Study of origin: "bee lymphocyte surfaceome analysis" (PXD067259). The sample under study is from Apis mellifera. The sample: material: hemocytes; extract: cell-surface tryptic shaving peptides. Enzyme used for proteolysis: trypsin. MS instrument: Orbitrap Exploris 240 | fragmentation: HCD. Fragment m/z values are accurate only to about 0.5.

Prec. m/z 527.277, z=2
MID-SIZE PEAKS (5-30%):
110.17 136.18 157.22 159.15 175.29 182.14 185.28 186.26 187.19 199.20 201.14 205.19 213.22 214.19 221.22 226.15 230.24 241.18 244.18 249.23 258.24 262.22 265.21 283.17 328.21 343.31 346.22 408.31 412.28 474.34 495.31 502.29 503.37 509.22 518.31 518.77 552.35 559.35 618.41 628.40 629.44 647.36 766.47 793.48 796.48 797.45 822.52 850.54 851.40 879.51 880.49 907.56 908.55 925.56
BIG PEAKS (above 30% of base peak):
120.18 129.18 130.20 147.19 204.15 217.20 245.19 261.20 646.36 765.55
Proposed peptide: RTPFGSFGGK
Certainty: very strong
Mods: none
Elemental formula: C48H72N14O13
Calculated monoisotopic mass: 1052.5403 Da
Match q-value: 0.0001
Organism: Apis mellifera
Order taken from the database: R1-T2, P3-F4
Fragment matches: 120.18: imm(F); 129.18: a_1 or y_1-H2O; 147.19: y_1; 186.26: y_2-H2O; 204.15: y_2; 230.24: a_2; 241.18: b_2-NH3; 244.18: y_3-NH3; 258.24: b_2; 261.20: y_3; 408.31: y_4; 474.34: a_4; 495.31: y_5; 502.29: b_4; 518.31: parent-H2O²⁺; 552.35: y_6; 559.35: b_5; 618.41: a_6; 628.40: b_6-H2O; 646.36: b_6; 647.36: b_6 isotope; 793.48: b_7; 796.48: y_8; 797.45: y_8 isotope; 822.52: a_8; 850.54: b_8; 851.40: b_8 isotope; 879.51: y_9-H2O or a_9; 907.56: b_9; 908.55: b_9 isotope